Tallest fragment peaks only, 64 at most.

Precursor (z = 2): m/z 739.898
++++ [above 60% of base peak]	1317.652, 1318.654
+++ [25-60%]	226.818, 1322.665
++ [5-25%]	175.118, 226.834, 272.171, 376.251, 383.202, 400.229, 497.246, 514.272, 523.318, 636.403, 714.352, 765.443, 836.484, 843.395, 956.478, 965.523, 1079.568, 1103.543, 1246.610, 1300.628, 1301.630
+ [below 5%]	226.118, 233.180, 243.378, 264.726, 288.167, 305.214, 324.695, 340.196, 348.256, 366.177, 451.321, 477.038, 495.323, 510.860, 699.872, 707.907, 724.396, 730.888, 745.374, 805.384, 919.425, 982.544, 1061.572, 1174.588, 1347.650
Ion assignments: y1 at 175.12; intact tag at 305.21; a1 at 348.26; b1 at 376.25; y3-NH3 at 383.20; y3 at 400.23; a2 at 495.32; y4-NH3 at 497.25; y4 at 514.27; b2 at 523.32; b3 at 636.40; y6 at 714.35; p-H2O++ at 730.89; b4 at 765.44; b5 at 836.48; y7 at 843.40; y8 at 956.48; b6 at 965.52; b7 at 1079.57; y9 at 1103.54
Proposed sequence: [+304.2071]-AFLEAENPQR
Posterior probability: 0.99
Modified residues: a TMTpro tag on the N-terminus | Molecular formula: C59[13C]7H104N16[15N]2O20 | Calculated monoisotopic mass: 1477.7850 Da | Explained intensity: 40% | Bond coverage: 8 of 9 | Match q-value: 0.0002 | Neutral mass: 1477.781 Da | Order not shown by the fragments: P8-Q9

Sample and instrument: The protease used was trypsin. The instrument was Orbitrap Fusion Lumos.